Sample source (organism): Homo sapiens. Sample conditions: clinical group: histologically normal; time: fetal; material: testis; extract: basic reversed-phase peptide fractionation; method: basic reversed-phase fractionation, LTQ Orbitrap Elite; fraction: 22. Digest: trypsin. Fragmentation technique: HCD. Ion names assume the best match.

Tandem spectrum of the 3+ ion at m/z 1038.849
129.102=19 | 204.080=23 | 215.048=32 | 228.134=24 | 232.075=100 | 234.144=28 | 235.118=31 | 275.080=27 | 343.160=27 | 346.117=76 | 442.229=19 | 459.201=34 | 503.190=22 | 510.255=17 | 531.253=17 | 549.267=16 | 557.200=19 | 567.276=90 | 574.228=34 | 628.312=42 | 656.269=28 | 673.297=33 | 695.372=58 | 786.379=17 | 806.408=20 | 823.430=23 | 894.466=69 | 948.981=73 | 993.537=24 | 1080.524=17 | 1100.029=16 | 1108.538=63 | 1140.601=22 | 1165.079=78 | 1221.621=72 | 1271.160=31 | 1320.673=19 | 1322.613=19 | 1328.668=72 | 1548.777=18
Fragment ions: y1-H2O at 129.102 | a2 at 204.080 | internal NL at 228.134 | b2 at 232.075 | y2 at 234.144 | internal C[+57.0215]N at 275.080 | internal NLD at 343.160 | b3 at 346.117 | internal NLDV at 442.229 | b4 at 459.201 | internal C[+57.0215]NLD at 503.190 | y4 at 510.255 | y5-H2O at 549.267 | b5-NH3 at 557.200 | y5 at 567.276 | b5 at 574.228 | b6-NH3 at 656.269 | b6 at 673.297 | y6 at 695.372 | b7 at 786.379 | y7-NH3 at 806.408 | y7 at 823.430 | y8 at 894.466 | y17(2+) at 948.981 | y9 at 993.537 | y20-NH3(2+) at 1100.029 | y20(2+) at 1108.538 | y10 at 1140.601 | y21(2+) at 1165.079 | y22(2+) at 1221.621 | y23(2+) at 1271.160 | y24(2+) at 1328.668
Match: AC[+57.0215]NLDVILGFDGSRDQNVFVAQKGFESK 99%
PTMs: carbamidomethylation on C2 | Backbone bonds with an ion: 16 of 27 | Protein: Collagen alpha-3(VI) chain (COL6A3, P12111) | Residues whose order the peaks leave open: A1-C2, G9-D11, G12-V18, F25-E26, S27-K28